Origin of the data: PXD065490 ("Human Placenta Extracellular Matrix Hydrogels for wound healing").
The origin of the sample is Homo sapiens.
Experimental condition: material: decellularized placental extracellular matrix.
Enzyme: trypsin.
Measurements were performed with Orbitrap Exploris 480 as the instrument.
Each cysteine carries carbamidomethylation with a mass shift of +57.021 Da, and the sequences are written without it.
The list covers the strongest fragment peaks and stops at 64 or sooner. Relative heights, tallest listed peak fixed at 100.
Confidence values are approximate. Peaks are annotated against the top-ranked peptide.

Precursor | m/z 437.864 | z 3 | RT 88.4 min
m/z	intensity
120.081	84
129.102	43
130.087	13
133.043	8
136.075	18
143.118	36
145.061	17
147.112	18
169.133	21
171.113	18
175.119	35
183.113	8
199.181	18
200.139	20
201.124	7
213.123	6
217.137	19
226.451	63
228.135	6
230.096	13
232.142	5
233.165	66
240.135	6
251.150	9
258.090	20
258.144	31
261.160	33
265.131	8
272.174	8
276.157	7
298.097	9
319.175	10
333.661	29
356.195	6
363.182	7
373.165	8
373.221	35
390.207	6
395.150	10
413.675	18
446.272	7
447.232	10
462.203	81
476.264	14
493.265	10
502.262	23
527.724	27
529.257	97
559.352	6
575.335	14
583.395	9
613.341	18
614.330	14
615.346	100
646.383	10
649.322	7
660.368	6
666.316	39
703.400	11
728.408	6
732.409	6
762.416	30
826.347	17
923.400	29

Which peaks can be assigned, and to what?
y1 +R at 175.119 | y2 +P at 272.174 | y4 +PC at 529.257 | y4 2+ at 265.131 | y5 +H at 666.316 | y5 2+ at 333.661 | y6 +C at 826.347 | y6 2+ at 413.675 | y7 +P at 923.400 | y7 2+ at 462.203 | y8 2+ +M at 527.724 | b2 +SG at 145.061 | b3 +L at 258.144 | b3-H2O at 240.135 | internal PCH at 395.150 | imm. C(cam) at 133.043

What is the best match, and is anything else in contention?
SGLMPCHPCPR [secure]

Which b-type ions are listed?
b2 and b3.